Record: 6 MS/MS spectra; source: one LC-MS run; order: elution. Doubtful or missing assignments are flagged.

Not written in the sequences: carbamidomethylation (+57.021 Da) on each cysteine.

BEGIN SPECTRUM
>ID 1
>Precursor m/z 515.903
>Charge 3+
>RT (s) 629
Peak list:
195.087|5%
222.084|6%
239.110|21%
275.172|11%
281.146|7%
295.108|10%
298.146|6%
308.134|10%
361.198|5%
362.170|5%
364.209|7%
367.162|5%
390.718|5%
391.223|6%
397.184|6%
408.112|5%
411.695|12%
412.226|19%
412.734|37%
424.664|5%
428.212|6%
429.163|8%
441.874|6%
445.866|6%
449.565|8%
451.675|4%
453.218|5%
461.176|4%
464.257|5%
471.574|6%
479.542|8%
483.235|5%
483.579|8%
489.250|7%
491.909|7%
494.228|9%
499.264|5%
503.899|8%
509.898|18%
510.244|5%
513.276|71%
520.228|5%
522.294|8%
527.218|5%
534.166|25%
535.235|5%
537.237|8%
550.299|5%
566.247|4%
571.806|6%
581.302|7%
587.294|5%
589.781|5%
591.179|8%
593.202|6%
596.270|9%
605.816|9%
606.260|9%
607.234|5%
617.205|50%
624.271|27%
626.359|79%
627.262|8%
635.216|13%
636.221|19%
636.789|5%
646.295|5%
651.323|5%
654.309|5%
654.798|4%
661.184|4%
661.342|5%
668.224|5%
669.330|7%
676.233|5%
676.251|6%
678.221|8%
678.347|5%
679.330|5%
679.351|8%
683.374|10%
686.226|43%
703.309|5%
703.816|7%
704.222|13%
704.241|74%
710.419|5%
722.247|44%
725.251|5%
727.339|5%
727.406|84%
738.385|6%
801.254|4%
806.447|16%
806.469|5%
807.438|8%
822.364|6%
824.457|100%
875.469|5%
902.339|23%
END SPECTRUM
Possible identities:
- THS[Phospho]AGTSPTITHQK (0.95)
Assignments: y2 at 275.172, y3 at 412.226, y4 at 513.276, y5 at 626.359, y6 at 727.406, y6++ at 364.209, y7 at 824.457, y7++ at 412.734, y12++ at 654.309, b2 at 239.110, b5 at 534.166, b6 at 635.216, b7 at 722.247, y7-H2O at 806.447, y7-NH3 at 807.438, b3-H3PO4 at 308.134, b6-H3PO4 at 537.237, b6-H2O at 617.205, b7-H3PO4 at 624.271, b7-H2O at 704.241, b9-H3PO4 at 822.364, b9-H2O at 902.339, b9-H3PO4++ at 411.695, b9-H2O++ at 451.675, b12-H3PO4++ at 587.294, b12-H2O++ at 627.262, b13-H3PO4++ at 651.323, prec-H2O+++ at 509.898, internal PTITH at 550.299

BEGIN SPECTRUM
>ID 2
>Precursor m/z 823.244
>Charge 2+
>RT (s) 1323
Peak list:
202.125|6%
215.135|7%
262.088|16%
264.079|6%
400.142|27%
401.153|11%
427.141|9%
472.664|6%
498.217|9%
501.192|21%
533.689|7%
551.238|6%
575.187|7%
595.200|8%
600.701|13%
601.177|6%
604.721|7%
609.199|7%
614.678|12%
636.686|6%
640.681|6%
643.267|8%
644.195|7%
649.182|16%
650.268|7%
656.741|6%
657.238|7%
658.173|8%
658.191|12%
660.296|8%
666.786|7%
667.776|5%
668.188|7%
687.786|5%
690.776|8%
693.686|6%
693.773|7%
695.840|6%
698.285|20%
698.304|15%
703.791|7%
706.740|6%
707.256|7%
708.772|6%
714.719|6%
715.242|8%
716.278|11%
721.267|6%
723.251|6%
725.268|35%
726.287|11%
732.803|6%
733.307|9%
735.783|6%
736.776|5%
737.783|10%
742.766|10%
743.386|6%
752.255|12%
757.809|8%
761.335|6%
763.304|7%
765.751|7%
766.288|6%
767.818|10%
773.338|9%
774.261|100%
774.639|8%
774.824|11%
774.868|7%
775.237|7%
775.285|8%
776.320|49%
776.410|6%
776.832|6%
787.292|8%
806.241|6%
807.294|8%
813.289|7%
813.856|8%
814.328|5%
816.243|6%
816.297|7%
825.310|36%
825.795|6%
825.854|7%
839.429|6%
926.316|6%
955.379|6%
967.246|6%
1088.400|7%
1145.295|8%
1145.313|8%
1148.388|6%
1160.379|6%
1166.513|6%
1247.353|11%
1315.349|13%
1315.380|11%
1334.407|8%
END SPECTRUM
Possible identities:
- M[Oxidation]GGAGGEGS[Phospho]DDDTS[Phospho]LT (0.55)
- M[Oxidation]GGAGGEGS[Phospho]DDDT[Phospho]SLT (0.20)
- M[Oxidation]GGAGGEGS[Phospho]DDDTSLT[Phospho] (0.10)
The doubt is over which residue is modified.
Assignments under the best match: y3 at 400.142, y4 at 501.192, b3 at 262.088, b12 at 1145.313, y2-H2O at 215.135, b13-H3PO4 at 1148.388, b14-H3PO4 at 1315.380, prec-H3PO4++ at 774.261

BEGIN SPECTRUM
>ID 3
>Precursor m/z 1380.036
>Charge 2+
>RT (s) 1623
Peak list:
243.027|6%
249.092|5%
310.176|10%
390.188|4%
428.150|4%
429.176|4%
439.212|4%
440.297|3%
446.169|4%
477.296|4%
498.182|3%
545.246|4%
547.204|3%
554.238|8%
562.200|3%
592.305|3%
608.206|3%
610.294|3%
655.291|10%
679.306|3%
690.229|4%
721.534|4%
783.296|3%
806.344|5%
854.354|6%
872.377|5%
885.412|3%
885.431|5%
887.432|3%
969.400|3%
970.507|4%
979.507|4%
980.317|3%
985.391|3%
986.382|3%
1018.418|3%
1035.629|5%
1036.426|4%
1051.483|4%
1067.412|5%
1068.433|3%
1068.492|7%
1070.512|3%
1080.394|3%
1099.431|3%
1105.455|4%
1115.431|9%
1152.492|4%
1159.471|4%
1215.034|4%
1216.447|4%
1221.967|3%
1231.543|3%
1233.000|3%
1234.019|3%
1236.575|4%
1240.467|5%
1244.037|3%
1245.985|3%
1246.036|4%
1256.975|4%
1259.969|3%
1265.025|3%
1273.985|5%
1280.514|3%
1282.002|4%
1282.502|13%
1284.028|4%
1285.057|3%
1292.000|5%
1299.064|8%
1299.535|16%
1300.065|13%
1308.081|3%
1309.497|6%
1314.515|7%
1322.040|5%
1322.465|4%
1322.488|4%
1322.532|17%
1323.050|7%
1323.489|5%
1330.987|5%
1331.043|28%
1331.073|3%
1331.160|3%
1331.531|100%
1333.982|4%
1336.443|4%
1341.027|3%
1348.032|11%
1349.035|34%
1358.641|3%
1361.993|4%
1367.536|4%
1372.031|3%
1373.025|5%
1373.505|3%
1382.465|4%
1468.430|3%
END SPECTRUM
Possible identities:
- GLM[Oxidation]AGGRPEGQYS[Phospho]EDEDTDTDEYK (0.85)
Assignments: y2 at 310.176, y3 at 439.212, y4 at 554.238, y5 at 655.291, y8 at 986.382, y9 at 1115.431, b9 at 885.431, b11 at 1070.512, y7-NH3 at 854.354, y22-H3PO4++ at 1245.985, b22-H2O++ at 1216.447, prec-H3PO4++ at 1331.043, prec-CH4SO++ at 1348.032

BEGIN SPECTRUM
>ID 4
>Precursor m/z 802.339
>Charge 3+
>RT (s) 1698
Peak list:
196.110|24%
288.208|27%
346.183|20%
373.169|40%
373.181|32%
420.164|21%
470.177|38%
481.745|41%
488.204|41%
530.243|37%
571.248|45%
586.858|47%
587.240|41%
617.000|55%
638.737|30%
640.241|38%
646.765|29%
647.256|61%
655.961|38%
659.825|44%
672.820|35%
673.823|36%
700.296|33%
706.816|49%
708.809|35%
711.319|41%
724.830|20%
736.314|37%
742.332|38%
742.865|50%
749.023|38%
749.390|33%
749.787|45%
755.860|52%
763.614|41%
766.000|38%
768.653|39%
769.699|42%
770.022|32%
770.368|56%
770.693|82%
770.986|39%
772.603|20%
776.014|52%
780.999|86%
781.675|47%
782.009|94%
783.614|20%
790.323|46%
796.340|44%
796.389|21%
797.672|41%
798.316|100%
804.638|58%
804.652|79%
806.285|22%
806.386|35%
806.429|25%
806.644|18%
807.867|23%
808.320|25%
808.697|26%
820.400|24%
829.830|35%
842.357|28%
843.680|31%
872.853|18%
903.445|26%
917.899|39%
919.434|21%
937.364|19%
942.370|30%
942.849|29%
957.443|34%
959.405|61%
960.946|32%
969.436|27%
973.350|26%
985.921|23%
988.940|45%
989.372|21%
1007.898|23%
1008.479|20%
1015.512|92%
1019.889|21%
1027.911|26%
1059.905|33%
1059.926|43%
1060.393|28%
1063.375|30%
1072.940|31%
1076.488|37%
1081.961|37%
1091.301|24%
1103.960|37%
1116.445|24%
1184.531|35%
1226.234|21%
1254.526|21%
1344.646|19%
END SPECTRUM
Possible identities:
- DKEDPQEM[Oxidation]PHS[Phospho]PLGSM[Oxidation]PEIR (0.90)
Assignments: y2 at 288.208, y9 at 1015.512, y12++ at 708.809, y16++ at 959.405, b3 at 373.169, b4 at 488.204, b7 at 842.357, b8 at 989.372, b15++ at 872.853, y12-H3PO4++ at 659.825, y12-NH3++ at 700.296, y17-H2O++ at 1007.898, y18-NH3++ at 1072.940, b4-H2O at 470.177, b11-H3PO4++ at 646.765, b16-H2O++ at 937.364, prec-H3PO4+++ at 769.699, prec-H2O+++ at 796.340

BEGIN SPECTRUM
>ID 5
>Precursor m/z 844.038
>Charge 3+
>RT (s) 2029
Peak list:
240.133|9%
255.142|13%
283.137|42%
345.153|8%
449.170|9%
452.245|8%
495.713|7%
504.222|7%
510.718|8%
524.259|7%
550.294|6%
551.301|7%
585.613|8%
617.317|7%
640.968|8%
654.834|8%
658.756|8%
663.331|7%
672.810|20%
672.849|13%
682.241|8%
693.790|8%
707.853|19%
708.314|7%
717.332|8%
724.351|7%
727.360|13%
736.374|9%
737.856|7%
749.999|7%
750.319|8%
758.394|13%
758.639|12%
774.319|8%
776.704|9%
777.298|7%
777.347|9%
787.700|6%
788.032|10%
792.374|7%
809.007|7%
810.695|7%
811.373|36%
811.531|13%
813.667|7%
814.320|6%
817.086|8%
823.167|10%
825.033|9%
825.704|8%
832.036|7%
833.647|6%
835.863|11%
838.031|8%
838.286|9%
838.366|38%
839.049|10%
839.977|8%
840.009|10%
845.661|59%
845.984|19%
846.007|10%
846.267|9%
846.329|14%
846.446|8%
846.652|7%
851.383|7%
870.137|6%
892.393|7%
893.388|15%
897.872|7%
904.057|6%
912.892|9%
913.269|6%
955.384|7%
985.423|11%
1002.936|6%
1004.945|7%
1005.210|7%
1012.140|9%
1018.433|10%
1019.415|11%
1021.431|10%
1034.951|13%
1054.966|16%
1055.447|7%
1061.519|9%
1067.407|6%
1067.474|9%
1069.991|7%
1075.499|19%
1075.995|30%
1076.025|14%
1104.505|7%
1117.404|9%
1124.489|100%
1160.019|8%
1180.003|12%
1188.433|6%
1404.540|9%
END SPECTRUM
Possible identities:
- GPGAPGLAHLQES[Phospho]QAGSDTDVEEGK (0.75)
- GPGAPGLAHLQESQAGS[Phospho]DTDVEEGK (0.15)
The doubt is over which residue is modified.
Assignments under the best match: y7 at 777.347, y8 at 892.393, y17++ at 955.384, y21++ at 1124.489, y22++ at 1160.019, y24+++ at 825.033, b4 at 283.137, b7 at 550.294, b9 at 758.394, b20++ at 985.423, b21++ at 1034.951, y10-H2O at 1018.433, y10-NH3 at 1019.415, y21-H3PO4++ at 1075.499, y23-NH3++ at 1180.003, b14-H3PO4++ at 663.331, b16-H3PO4++ at 727.360, prec-H3PO4+++ at 811.373, prec-H2O+++ at 838.031, prec-NH3+++ at 838.366, y21-H3PO4++ M+1 at 1075.995

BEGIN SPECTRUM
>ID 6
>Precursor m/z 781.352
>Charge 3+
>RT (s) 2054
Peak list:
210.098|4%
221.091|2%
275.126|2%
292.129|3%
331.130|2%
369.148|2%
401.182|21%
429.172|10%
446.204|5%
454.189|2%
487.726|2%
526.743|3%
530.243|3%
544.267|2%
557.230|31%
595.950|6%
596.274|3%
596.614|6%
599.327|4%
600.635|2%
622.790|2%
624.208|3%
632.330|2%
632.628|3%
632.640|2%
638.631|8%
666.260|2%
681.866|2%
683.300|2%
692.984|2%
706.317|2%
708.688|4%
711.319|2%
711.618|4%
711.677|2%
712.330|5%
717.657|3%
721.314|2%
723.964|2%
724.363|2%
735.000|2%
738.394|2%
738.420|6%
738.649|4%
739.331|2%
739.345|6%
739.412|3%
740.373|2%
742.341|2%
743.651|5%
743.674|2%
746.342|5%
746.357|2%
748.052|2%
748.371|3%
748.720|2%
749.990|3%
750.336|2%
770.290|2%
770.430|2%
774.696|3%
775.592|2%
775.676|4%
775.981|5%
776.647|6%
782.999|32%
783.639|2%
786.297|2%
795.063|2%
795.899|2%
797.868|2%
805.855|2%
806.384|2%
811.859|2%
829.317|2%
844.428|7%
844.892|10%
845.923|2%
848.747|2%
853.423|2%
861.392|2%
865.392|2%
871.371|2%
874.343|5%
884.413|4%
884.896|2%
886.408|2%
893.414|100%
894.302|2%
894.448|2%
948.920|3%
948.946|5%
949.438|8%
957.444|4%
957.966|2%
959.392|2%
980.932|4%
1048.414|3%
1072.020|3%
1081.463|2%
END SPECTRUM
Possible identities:
- [Gln->pyro-Glu]-QPGYQPPNPHPGPSS[Phospho]PPAAPASK (0.75)
- [Gln->pyro-Glu]-QPGYQPPNPHPGPS[Phospho]SPPAAPASK (0.15)
The doubt is over which residue is modified.
Assignments under the best match: y8 at 738.420, y15++ at 739.345, y17++ at 844.892, y18++ at 893.414, y19++ at 957.444, y20+++ at 692.984, b4 at 429.172, b5 at 557.230, b8 at 865.392, y10-H2O++ at 487.726, y17-H3PO4++ at 795.899, y18-H3PO4++ at 844.428, y18-H2O++ at 884.413, y18-NH3++ at 884.896, y19-NH3++ at 948.946, b18-H3PO4++ at 886.408, a4 at 401.182, prec-NH3+++ at 775.676, internal GY at 221.091, internal YQ at 292.129, internal PGYQ at 446.204

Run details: Sample from Homo sapiens. For digestion, trypsin was used. Instrument: autoflex.